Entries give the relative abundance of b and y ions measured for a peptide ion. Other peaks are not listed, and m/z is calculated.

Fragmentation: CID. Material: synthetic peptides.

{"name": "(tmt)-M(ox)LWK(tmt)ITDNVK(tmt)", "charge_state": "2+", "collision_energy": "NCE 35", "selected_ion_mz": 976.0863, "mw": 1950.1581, "mz_values": [376.276, 377.206, 475.344, 490.290, 573.859, 589.387, 638.405, 676.369, 681.896, 704.414, 731.445, 738.918, 788.452, 805.462, 918.546, 1033.627, 1146.711, 1247.759, 1275.804, 1362.786, 1461.883, 1476.828, 1574.967, 1575.897], "intensity_values": [220, 60, 50, 50, 10, 1000, 40, 10, 100, 110, 60, 50, 180, 190, 120, 70, 80, 50, 90, 520, 60, 20, 70, 130], "label": ["y1", "b1", "y2", "b2", "b5^2+", "y3", "y7^2+", "b3", "b7^2+", "y4", "y8^2+", "b8^2+", "b9^2+", "y5", "y6", "b4", "b5", "b6", "y7", "b7", "y8", "b8", "y9", "b9"]}

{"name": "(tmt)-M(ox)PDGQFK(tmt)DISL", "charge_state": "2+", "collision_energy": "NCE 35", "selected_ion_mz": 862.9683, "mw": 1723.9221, "mz_values": [377.206, 589.285, 626.343, 639.849, 646.307, 674.869, 697.363, 753.905, 774.365, 797.421, 804.503, 921.434, 951.571, 1136.651, 1348.731, 1506.803], "intensity_values": [170, 470, 10, 90, 10, 90, 920, 450, 130, 170, 50, 20, 50, 1000, 430, 20], "label": ["b1", "b3", "y9^2+", "b7^2+", "b4", "y10^2+", "b8^2+", "b9^2+", "b5", "b10^2+", "y5", "b6", "y6", "y8", "y10", "b9"]}

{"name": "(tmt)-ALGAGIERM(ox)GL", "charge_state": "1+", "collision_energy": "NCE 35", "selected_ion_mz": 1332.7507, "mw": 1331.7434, "mz_values": [414.291, 471.313, 492.260, 542.350, 599.371, 621.302, 712.456, 791.408, 841.498, 862.445, 919.467, 997.599, 1032.551, 1144.635, 1201.656], "intensity_values": [40, 30, 290, 80, 100, 50, 230, 60, 430, 30, 90, 1000, 70, 220, 300], "label": ["b2", "b3", "y4", "b4", "b5", "y5", "b6", "y7", "b7", "y8", "y9", "b8", "y10", "b9", "b10"]}

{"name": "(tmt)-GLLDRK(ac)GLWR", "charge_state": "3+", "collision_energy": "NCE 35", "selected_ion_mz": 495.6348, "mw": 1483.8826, "mz_values": [175.119, 287.192, 351.208, 361.198, 392.748, 400.276, 429.259, 474.282, 477.800, 486.772, 506.311, 513.360, 531.304, 543.314, 562.853, 599.856, 628.387, 655.893, 701.409, 784.488, 1124.699], "intensity_values": [130, 40, 70, 140, 240, 220, 1000, 100, 30, 10, 150, 180, 570, 30, 470, 30, 940, 550, 300, 160, 30], "label": ["y1", "b1", "y5^2+", "y2", "b5^2+", "b2", "y6^2+", "y3", "b6^2+", "y7^2+", "b7^2+", "b3", "y4", "y8^2+", "b8^2+", "y9^2+", "b4", "b9^2+", "y5", "b5", "b8"]}

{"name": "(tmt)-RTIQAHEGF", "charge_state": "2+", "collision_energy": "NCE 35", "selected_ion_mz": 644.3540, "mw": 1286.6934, "mz_values": [344.656, 352.150, 364.734, 386.271, 400.253, 401.198, 451.722, 468.782, 487.319, 489.209, 533.304, 560.246, 561.815, 600.403, 688.305, 728.462, 799.499, 801.389, 902.437, 936.558], "intensity_values": [30, 10, 20, 60, 40, 20, 10, 670, 20, 110, 1000, 60, 310, 100, 20, 130, 180, 30, 20, 90], "label": ["y6^2+", "y3", "b4^2+", "b1", "b5^2+", "y7^2+", "y8^2+", "b6^2+", "b2", "y4", "b7^2+", "y5", "b8^2+", "b3", "y6", "b4", "b5", "y7", "y8", "b6"]}

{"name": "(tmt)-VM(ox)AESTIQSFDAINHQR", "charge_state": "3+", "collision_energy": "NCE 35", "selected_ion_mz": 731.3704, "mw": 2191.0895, "mz_values": [303.178, 329.239, 369.704, 440.236, 476.274, 554.279, 664.839, 667.363, 676.354, 715.363, 738.401, 758.879, 763.386, 853.427, 858.919, 864.433, 932.436, 945.467, 977.518, 1000.496, 1009.496, 1087.528, 1105.576, 1192.608, 1215.587, 1454.703], "intensity_values": [231, 77, 308, 385, 154, 1000, 154, 539, 539, 308, 461, 77, 385, 846, 77, 769, 154, 231, 846, 539, 461, 846, 308, 77, 308, 154], "label": ["y2", "b1", "y6^2+", "y3", "b2", "y4", "y11^2+", "y5", "b4", "y12^2+", "y6", "y13^2+", "b5", "y7", "y15^2+", "b6", "y16^2+", "b15^2+", "b7", "y8", "b16^2+", "y9", "b8", "b9", "y10", "b11"]}

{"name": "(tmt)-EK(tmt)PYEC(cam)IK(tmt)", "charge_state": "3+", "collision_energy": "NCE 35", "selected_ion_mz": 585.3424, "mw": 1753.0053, "mz_values": [188.642, 359.213, 376.276, 389.720, 407.265, 471.252, 488.797, 489.360, 519.778, 553.318, 633.334, 649.390, 689.876, 698.407, 716.471, 778.433, 813.523, 941.496, 976.587, 1038.549, 1105.629, 1265.660, 1378.744], "intensity_values": [30, 750, 510, 60, 50, 30, 300, 300, 170, 1000, 520, 510, 190, 370, 130, 190, 50, 60, 20, 350, 40, 10, 20], "label": ["y1^2+", "b1", "y1", "y4^2+", "b3^2+", "y5^2+", "b4^2+", "y2", "y6^2+", "b5^2+", "b6^2+", "y3", "b7^2+", "y7^2+", "b2", "y4", "b3", "y5", "b4", "y6", "b5", "b6", "b7"]}

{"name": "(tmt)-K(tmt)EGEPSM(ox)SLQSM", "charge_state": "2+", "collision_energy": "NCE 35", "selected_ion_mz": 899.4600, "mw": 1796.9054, "mz_values": [365.149, 478.233, 543.813, 565.265, 587.428, 617.331, 660.847, 712.300, 716.471, 717.389, 773.492, 781.418, 799.332, 824.934, 902.535, 999.588, 1082.449, 1086.620, 1211.492, 1233.655, 1320.687, 1433.771], "intensity_values": [20, 20, 120, 10, 210, 120, 240, 40, 320, 520, 1000, 860, 30, 570, 300, 30, 50, 110, 20, 50, 20, 80], "label": ["y3", "y4", "b6^2+", "y5", "b1", "b7^2+", "b8^2+", "y6", "b2", "b9^2+", "b3", "b10^2+", "y7", "b11^2+", "b4", "b5", "y10", "b6", "y11", "b7", "b8", "b9"]}